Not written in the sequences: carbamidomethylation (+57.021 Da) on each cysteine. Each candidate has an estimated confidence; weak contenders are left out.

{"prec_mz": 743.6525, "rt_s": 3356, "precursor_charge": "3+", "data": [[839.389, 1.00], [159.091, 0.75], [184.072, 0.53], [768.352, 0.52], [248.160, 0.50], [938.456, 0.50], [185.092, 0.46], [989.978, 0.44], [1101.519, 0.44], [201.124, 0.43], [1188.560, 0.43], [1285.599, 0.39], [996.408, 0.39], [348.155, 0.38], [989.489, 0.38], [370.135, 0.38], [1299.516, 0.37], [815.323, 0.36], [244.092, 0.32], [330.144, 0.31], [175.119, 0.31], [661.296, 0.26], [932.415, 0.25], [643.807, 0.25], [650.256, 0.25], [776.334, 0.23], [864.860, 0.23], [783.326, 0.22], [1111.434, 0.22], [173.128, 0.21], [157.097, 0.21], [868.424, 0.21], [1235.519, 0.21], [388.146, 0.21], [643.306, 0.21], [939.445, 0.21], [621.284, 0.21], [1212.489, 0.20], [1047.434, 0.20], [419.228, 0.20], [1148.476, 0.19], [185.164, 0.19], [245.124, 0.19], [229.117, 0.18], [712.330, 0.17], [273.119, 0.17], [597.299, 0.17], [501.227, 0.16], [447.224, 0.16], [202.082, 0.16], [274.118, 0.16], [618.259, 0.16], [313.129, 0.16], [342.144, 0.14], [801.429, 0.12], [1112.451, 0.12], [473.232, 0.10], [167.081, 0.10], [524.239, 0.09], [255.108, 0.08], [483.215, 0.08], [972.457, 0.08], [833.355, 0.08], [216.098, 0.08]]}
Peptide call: GSGADIVGSWSTDGYDHM[Oxidation]ESK[Methyl]
Conf.: 0.65
Not ruled out: GSGADIVGSWSTDGYDHM[Oxidation]E[Methyl]SK (prob. 0.15)
Precursor neutral mass: 2227.936 Da
Peak identities, assuming the first: 248.160 -> y2 +SK[Methyl]; 524.239 -> y4 +M[Oxidation]E; 661.296 -> y5 +H; 996.408 -> y8 +GYD; 1111.434 -> y9 +D; 1212.489 -> y10 +T; 1299.516 -> y11 +S; 650.256 -> y11^2; 815.323 -> y14^2 +GSW; 864.860 -> y15^2 +V; 202.082 -> b3 +GSG; 273.119 -> b4 +A; 388.146 -> b5 +D; 501.227 -> b6 +I; 597.299 -> y5-CH4SO; 712.330 -> y6-CH4SO; 932.415 -> y8-CH4SO; 1047.434 -> y9-CH4SO; 1148.476 -> y10-CH4SO; 1235.519 -> y11-CH4SO; 618.259 -> y11-CH4SO^2; 783.326 -> y14-CH4SO^2; 184.072 -> b3-H2O; 255.108 -> b4-H2O; 370.135 -> b5-H2O; 483.215 -> b6-H2O; 245.124 -> a4; 473.232 -> a6; 216.098 -> internal SGA; 244.092 -> internal GAD; 159.091 -> imm(W)

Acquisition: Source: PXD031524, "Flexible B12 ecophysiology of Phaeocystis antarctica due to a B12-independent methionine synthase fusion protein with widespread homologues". Species of origin: Phaeocystis antarctica. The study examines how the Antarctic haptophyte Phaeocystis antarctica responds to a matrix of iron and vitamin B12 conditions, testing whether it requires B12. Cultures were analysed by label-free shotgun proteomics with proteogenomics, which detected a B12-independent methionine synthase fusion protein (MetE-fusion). Protein digestion was performed with trypsin. The peptides were measured on Q Exactive.